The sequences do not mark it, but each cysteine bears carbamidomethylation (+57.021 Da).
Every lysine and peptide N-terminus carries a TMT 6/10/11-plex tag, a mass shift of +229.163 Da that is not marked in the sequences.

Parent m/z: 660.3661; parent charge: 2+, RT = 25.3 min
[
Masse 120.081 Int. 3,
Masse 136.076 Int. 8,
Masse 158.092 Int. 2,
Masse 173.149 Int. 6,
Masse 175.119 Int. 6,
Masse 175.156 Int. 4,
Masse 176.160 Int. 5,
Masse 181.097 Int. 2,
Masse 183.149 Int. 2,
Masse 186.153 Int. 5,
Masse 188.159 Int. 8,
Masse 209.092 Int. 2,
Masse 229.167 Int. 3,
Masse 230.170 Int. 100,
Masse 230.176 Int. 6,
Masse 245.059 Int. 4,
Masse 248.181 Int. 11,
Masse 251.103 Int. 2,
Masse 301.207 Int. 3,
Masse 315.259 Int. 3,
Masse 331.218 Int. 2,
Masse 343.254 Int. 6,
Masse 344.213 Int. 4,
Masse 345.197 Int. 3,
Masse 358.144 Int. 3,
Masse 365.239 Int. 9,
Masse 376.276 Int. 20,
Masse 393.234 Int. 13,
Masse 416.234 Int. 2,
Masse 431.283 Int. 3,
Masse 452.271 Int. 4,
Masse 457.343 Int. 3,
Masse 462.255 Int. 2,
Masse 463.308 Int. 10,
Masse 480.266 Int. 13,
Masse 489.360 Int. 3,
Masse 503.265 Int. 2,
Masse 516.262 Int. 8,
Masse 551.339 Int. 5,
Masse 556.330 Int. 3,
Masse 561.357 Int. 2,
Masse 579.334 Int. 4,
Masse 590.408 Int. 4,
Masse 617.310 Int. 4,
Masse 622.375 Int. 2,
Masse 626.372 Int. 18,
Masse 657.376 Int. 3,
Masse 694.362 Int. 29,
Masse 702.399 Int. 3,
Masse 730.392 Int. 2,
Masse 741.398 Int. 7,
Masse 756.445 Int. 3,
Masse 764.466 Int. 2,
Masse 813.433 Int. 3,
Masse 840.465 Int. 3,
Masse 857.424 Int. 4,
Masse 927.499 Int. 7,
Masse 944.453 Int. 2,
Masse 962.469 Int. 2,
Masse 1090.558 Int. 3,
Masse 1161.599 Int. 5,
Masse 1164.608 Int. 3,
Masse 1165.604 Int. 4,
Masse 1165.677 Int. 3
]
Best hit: YSVDYSK
Certainty: 99%
Modifications: only the fixed ones
Formula: C55[13C]8H96N10[15N]2O18
Theoretical neutral mass: 1318.7175 Da
Precursor error: +0.1 ppm
Matched intensity: 61%
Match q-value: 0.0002
Residues the ladder does not order: none
Assignments: 230.170 intact tag, 694.362 b4, 376.276 y1, 626.372 y3, 480.266 b2, 393.234 b1, 463.308 y2, 365.239 a1, 136.076 immonium Y, 741.398 y4, 927.499 y6, 551.339 a3, 857.424 b5, 579.334 b3, 452.271 a2, 840.465 y5, 944.453 b6, 462.255 b2-H2O
Looks chimeric with: NGDTITIK, 2+, precursor 660.40. Ions: 489.360 y2, 516.262 b3, 590.408 y3, 617.310 b4, 730.392 b5

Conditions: The material is from Rattus norvegicus. Recorded for this sample: material: whole brain. The peptides come from proteins digested with trypsin. For these measurements the instrument was Orbitrap Fusion and fragmentation was done by HCD.